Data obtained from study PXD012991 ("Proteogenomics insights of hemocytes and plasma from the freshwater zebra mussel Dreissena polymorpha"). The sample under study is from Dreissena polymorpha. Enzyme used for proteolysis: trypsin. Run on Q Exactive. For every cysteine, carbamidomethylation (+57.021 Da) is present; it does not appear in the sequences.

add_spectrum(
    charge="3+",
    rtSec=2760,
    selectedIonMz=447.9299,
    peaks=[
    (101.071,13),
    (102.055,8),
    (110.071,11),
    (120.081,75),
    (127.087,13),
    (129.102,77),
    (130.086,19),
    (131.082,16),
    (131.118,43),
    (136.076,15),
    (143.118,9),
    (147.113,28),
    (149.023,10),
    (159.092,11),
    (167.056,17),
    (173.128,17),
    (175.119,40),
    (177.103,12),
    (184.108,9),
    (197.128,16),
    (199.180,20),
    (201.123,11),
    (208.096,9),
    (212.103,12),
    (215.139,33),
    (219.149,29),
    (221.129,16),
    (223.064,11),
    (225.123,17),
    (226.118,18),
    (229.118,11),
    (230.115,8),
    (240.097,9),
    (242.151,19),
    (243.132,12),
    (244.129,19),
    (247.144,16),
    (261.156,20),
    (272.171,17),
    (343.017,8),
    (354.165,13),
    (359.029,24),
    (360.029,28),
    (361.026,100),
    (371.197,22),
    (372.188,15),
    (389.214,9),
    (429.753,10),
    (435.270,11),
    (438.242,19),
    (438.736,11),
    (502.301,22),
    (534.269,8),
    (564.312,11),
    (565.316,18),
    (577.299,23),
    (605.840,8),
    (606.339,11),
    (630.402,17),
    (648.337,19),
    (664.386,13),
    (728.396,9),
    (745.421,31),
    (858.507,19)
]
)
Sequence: LQELIDKLQNK
Estimated confidence: 0.99
Modifications: none | Theoretical neutral mass: 1340.7664 Da | Mass error: +1.1 ppm | Explained intensity: 33% | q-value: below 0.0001 | Precursor neutral mass: 1340.768 Da | Residues the ladder does not order: L1-Q2, D6-K7
Assigned peaks: y1 (147.113), y2 (261.156), y2 2+ (131.082), y3 (389.214), y4 (502.301), y6 (745.421), y7 (858.507), y7 2+ (429.753), b2 (242.151), b3 (371.197), y1-H2O (129.102), y1-NH3 (130.086), y2-NH3 (244.129), y3-NH3 (372.188), y6-NH3 (728.396), y10-H2O 2+ (605.840), y10-NH3 2+ (606.339), b2-NH3 (225.123), b3-NH3 (354.165), Q immonium (101.071), E immonium (102.055)